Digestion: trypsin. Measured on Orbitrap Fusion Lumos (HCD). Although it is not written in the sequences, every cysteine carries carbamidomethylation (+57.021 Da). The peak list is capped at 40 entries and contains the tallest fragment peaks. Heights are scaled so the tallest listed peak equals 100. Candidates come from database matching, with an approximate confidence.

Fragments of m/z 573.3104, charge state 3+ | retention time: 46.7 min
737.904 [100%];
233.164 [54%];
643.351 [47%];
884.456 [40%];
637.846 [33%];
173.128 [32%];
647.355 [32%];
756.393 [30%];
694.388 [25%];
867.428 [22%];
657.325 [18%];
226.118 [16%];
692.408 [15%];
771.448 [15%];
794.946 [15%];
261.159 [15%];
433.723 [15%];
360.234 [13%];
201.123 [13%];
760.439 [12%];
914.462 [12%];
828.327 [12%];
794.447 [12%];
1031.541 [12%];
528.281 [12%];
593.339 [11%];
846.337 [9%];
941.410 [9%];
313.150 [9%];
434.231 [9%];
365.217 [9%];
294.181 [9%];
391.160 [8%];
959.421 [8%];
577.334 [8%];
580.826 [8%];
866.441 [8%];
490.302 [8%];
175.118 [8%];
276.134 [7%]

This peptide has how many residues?
15 residues in total.

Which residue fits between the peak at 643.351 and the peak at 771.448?
For a gap of 128.097, the match is lysine (K), with residue mass 128.095.

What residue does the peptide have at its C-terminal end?
R, that is, arginine.

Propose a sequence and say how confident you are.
{"(+43.01)-SLSINEFLKPADGKR": "90%"}

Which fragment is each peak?
y1: 175.118
b2-18: 226.118
b3-18: 313.150
y3: 360.234
internal NEF: 391.160
y10(2+): 580.826
y11(2+): 637.846
y6: 643.351
y12(2+): 694.388
y13(2+): 737.904
y7: 771.448
y14(2+): 794.447
y14(2+) isotope: 794.946

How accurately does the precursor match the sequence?
Theoretical m/z = 573.3126, thus error = -3.8 ppm.

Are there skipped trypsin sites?
The enzyme failed to cut after K14, giving a count of 1.

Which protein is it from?
RGG repeats nuclear RNA binding protein C (RGGC, Q9LVT8), residues 299 to 313.

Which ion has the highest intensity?
m/z 737.904, ion y13(2+), the last 13 residues (SINEFLKPADGKR), charge 2+.